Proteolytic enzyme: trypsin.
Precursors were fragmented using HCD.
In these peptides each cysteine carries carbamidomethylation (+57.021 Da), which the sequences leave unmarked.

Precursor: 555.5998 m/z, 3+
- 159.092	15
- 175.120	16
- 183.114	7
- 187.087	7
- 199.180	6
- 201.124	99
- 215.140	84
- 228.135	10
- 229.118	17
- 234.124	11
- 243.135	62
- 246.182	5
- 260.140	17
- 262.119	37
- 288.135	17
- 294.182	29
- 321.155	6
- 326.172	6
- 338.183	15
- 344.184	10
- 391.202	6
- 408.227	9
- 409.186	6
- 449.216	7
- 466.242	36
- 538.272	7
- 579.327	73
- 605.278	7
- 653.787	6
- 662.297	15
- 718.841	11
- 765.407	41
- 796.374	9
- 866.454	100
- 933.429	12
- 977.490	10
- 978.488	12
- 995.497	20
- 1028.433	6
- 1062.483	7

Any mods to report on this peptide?
No, none to report.

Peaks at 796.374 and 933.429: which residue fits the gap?
It works out to 137.055, which fits histidine (H) (residue mass 137.059).

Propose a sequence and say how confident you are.
DLINFEHEEEYVK
Reliability: 99%

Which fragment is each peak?
201.12 a2 | 229.12 b2 | 246.18 y2 | 605.28 y9^2 | 653.79 y10-NH3^2 | 662.30 y10^2 | 718.84 y11^2 | 796.37 y6 | 933.43 y7 | 1062.48 y8
Probable co-eluting peptide: LETWLQYR, charge 2, m/z 554.80; its peaks: 175.12 y1 | 243.14 b2 | 338.18 y2 | 344.18 b3 | 466.24 y3 | 579.33 y4 | 765.41 y5 | 866.45 y6 | 995.50 y7